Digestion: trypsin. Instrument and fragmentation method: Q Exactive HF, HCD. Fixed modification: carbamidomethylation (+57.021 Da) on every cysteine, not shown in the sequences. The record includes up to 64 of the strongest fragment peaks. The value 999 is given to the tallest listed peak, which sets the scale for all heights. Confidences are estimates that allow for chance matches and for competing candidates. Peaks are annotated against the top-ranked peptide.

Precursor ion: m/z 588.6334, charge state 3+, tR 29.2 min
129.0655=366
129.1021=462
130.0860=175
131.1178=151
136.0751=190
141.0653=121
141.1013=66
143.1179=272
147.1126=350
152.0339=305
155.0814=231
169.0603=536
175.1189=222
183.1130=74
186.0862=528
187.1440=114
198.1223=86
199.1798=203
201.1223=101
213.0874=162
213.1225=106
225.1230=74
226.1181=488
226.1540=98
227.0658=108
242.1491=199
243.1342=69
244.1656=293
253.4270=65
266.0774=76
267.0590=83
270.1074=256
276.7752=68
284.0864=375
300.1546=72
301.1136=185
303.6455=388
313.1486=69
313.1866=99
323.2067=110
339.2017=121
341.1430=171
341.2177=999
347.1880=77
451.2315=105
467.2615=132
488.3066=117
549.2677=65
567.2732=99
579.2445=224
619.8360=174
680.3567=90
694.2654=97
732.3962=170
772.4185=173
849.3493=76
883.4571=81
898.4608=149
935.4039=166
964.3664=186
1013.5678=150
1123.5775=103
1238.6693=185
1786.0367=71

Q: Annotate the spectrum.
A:
ion	m/z
y1-H2O	129.1021
y1-NH3	130.0860
y1	147.1126
b2-NH3	169.0603
b2	186.0862
internal-PGA	226.1181
y2-H2O	226.1540
y2	244.1656
internal-DPG	270.1074
b3-NH3	284.0864
b3	301.1136
internal-SKP	313.1866
y3-H2O	323.2067
internal-PQL	339.2017
internal-QDP	341.1430
y3	341.2177
internal-PGAPQ	451.2315
internal-PQLQ	467.2615
y11^2	619.8360
y14^2	732.3962
y7	772.4185
y8-NH3	883.4571
y9	1013.5678
y11	1238.6693

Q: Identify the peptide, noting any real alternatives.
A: GQDPGAPQLQSESKPPK
Assignment confidence: 99%

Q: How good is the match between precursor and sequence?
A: Calculated m/z 588.6356 implies an error of -3.7 ppm.

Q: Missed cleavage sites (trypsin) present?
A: Missed sites: 0.